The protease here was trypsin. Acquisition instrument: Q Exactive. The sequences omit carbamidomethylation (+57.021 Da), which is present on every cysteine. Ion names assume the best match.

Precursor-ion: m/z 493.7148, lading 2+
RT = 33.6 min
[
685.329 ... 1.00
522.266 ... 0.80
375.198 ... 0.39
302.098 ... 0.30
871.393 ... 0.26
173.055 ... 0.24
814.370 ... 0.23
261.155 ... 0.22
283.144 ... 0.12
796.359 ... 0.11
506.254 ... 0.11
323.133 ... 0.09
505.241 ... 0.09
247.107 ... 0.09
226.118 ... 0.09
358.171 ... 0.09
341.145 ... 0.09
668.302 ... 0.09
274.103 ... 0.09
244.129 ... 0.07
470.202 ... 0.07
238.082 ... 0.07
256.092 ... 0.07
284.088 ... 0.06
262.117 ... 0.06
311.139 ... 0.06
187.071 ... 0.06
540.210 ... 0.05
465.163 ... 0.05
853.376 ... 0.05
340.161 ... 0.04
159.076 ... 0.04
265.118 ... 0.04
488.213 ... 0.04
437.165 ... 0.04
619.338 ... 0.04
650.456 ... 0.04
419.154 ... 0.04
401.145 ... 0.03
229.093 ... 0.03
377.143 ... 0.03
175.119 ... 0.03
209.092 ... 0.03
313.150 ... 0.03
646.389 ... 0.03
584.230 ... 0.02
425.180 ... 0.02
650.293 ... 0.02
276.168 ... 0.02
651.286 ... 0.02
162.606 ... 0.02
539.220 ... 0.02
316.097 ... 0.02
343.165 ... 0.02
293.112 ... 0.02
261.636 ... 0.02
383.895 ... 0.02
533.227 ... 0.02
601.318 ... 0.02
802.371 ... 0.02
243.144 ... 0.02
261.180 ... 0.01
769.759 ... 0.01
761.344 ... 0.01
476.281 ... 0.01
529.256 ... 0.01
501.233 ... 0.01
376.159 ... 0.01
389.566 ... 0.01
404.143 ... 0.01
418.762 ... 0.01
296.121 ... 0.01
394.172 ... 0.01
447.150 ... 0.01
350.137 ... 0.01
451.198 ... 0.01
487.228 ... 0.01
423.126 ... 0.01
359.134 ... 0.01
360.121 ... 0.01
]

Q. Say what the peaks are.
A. internal GE-28 159.076; b2 173.055; internal GE 187.071; internal NN 229.093; y2-18 243.144; y2-17 244.129; y2 261.155; y4^2+ 261.636; internal FN 262.117; internal EY-28 265.118; a3 274.103; internal YF-28 283.144; b3-18 284.088; internal EY 293.112; b3 302.098; internal YF 311.139; y5^2+ 343.165; internal GEY 350.137; y3-17 358.171; y3 375.198; internal FNN 376.159; internal YFN 425.180; a4 437.165; b4-18 447.150; b4 465.163; y4-17 505.241; y4 522.266; internal YFNN 539.220; y5-17 668.302; y5 685.329; y6-18 796.359; y6 814.370; y7-18 853.376; y7 871.393

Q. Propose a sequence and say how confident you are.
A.
- N[Deamidated]GEYFNNK, probability 99%

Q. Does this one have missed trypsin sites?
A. No, none.